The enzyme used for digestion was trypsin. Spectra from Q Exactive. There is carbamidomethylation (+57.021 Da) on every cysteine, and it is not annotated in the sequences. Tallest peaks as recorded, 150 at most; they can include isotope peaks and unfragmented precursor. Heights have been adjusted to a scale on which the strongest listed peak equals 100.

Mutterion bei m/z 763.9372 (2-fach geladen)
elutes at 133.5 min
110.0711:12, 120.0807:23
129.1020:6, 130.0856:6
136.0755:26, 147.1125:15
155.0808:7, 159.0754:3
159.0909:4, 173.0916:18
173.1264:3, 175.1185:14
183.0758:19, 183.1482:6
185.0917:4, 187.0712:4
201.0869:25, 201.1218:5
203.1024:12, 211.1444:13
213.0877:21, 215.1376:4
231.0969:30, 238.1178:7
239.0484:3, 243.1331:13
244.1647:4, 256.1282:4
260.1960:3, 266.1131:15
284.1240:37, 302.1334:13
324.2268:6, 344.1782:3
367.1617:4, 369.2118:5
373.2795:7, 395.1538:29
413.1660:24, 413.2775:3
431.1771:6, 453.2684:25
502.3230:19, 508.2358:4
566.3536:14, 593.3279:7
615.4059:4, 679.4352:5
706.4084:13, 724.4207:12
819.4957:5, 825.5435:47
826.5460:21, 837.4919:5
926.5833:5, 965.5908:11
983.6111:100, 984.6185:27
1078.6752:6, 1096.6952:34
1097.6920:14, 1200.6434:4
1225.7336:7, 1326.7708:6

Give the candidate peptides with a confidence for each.
- EATEIGTPLIELLK (99%)

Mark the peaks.
y1+ at 147.1125, y2+ at 260.1960, y3+ at 373.2795, y4+ at 502.3230, y5+ at 615.4059, y7+ at 825.5435, y7++ at 413.2775, y8+ at 926.5833, y9+ at 983.6111, y10+ at 1096.6952, y11+ at 1225.7336, b2+ at 201.0869, b3+ at 302.1334, b4+ at 431.1771, y1-H2O+ at 129.1020, y1-NH3+ at 130.0856, y9-H2O+ at 965.5908, y10-H2O+ at 1078.6752, b2-H2O+ at 183.0758, b3-H2O+ at 284.1240, b4-H2O+ at 413.1660, a2+ at 173.0916, GT internal at 159.0754, PL-CO internal at 183.1482, TE-CO internal at 203.1024, PL internal at 211.1444, TE-H2O internal at 213.0877, EI-CO internal at 215.1376, TE internal at 231.0969, GTP-H2O internal at 238.1178, EI internal at 243.1331, GTP internal at 256.1282, PLI internal at 324.2268, TEI internal at 344.1782, IGTP internal at 369.2118, PLIE internal at 453.2684, PLIEL internal at 566.3536, PLIELL internal at 679.4352, y7+ iso1 at 826.5460, y9+ iso1 at 984.6185, y10+ iso1 at 1097.6920

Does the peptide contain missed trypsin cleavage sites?
Zero.

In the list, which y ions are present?
y1, y2, y3, y4, y5, y7, y8, y9, y10 and y11.